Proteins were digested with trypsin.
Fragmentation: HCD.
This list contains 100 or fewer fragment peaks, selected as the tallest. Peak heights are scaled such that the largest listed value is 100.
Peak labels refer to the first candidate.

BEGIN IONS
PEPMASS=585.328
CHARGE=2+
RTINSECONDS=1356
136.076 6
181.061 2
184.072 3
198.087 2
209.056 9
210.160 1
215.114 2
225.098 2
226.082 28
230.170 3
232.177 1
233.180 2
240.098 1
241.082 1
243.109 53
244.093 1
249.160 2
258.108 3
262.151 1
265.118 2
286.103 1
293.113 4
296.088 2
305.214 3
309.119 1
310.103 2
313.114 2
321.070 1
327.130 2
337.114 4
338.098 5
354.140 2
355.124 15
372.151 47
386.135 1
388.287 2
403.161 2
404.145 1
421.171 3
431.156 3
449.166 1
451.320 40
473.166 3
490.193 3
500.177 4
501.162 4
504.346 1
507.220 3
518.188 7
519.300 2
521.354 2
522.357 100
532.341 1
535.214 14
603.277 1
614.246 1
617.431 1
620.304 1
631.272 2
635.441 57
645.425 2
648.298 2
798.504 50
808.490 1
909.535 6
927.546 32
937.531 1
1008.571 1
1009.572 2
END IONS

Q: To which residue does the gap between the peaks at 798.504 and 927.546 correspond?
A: The gap is 129.042, which matches glutamate (E), residue mass 129.043.

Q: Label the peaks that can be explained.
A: 136.076 [Y immonium], 215.114 [a2], 225.098 [b2-H2O], 226.082 [b2-NH3], 240.098 [int QE-H2O], 243.109 [b2], 258.108 [int QE], 265.118 [int EY-CO], 293.113 [int EY], 305.214 [cleaved tag], 354.140 [b3-H2O], 355.124 [b3-NH3], 372.151 [b3], 403.161 [int QEY-H2O], 421.171 [int QEY], 451.320 [y1], 504.346 [y2-H2O], 507.220 [a4], 518.188 [b4-NH3], 519.300 [y6-H2O²⁺], 522.357 [y2], 535.214 [b4], 617.431 [y3-H2O], 620.304 [a5], 631.272 [b5-NH3], 635.441 [y3], 648.298 [b5], 798.504 [y4], 909.535 [y5-H2O], 927.546 [y5]

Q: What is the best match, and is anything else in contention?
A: NQEYIAK[+304.2071]
Probability correct: 99%

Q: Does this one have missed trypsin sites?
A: The peptide contains none.